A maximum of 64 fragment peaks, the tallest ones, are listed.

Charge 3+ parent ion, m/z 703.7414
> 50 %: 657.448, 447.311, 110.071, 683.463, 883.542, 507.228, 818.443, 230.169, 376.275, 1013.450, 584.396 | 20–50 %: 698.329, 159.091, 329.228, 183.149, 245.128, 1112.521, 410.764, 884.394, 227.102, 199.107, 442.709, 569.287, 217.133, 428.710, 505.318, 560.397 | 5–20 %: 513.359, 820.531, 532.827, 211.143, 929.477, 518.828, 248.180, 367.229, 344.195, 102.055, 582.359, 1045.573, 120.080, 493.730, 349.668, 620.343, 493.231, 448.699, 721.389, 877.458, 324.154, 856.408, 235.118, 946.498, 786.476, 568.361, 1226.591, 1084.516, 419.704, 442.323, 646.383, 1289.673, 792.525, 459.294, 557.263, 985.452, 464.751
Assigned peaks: {"376.275": "y1", "505.318": "y2", "620.343": "y3", "721.389": "y4", "818.443": "y5", "946.498": "y6", "1045.573": "y7", "1289.673": "y9", "442.323": "b2", "513.359": "b3", "584.396": "b4", "683.463": "b5", "820.531": "b6", "410.764": "b6²⁺", "459.294": "b7²⁺", "532.827": "b8²⁺", "582.359": "b9²⁺", "646.383": "b10²⁺", "929.477": "y6-NH3", "464.751": "y6-H2O²⁺", "792.525": "a6", "344.195": "int PFV", "102.055": "imm. E", "110.071": "imm. H", "120.080": "imm. F", "230.169": "cleaved tag"}
Peptide matches:
1) [TMT6plex]-VLAAVHPFVQPTDEK[TMT6plex] (confident)
Monoisotopic mass: 2108.2036 Da; Backbone bonds with an ion: 13 of 14; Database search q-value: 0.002; Source protein: Raftlin (RFTN1, Q7SZI5); Cleavage: one end was not made by the enzyme

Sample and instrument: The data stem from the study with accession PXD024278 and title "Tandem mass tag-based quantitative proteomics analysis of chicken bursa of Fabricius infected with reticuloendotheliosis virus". The specimen is from Gallus gallus. The sample: strain: specific-pathogen-free chicken; material: bursa of Fabricius; fraction: 5. The protein sample was treated with trypsin for digestion. Acquired on Q Exactive Plus with HCD.